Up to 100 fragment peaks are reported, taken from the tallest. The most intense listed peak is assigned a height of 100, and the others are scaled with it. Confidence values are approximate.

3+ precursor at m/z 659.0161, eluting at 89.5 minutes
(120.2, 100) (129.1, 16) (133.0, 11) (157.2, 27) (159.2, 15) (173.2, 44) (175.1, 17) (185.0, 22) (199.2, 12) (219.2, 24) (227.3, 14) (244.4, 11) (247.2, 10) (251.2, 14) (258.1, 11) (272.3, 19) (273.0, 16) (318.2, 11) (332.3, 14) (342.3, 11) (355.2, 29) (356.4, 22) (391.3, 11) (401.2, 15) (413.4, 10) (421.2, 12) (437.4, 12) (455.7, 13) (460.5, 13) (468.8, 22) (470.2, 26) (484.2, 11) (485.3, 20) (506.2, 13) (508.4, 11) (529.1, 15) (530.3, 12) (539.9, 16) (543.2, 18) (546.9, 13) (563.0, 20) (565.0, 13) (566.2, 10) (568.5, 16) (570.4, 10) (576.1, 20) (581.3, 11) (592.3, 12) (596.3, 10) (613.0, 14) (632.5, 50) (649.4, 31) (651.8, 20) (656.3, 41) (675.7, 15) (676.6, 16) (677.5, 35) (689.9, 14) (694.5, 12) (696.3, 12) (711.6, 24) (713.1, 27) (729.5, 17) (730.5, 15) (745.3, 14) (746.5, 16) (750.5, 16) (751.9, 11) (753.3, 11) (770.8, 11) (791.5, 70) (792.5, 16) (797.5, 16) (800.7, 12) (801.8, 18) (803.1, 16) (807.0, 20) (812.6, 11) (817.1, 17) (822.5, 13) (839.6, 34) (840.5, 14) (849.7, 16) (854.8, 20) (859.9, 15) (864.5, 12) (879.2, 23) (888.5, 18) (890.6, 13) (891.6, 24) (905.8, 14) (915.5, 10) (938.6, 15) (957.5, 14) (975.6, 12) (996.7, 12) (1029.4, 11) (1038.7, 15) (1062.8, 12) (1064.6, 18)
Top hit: IIQDQLQVFVNFEEPR
Match confidence: high
Modified residues: none | Molecular formula: C90H139N23O27 | Calculated mass: 1974.0211 Da | Precursor mass error: +2.7 ppm | Cleavages seen: 10 of 15 | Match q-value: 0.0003 | Organism: Methylorubrum extorquens | Order taken from the database: Q3-L6, F12-E13
Fragment annotation:
| m/z | ion |
|---|---|
| 120.2 | F immonium |
| 791.5 | y6 |
| 677.5 | y5 |
| 839.6 | b7 |
| 470.2 | b8 2+ or b4 |
| 711.6 | b6 |
| 272.3 | y2 |
| 175.1 | y1 |
| 792.5 | y6 M+1 |
| 401.2 | y3 |
| 938.6 | b8 |
| 227.3 | b2 |
| 840.5 | b7 M+1 |
| 890.6 | y7 |

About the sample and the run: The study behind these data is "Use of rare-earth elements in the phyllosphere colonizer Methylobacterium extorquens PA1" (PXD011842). The sample originates from Methylorubrum extorquens PA1. The sample: strain: PA1; material: bacterial cells. Proteolytic enzyme: trypsin. Fragmentation: HCD; instrument: Orbitrap Fusion. Low-resolution MS/MS; allow 0.5 m/z on fragment masses.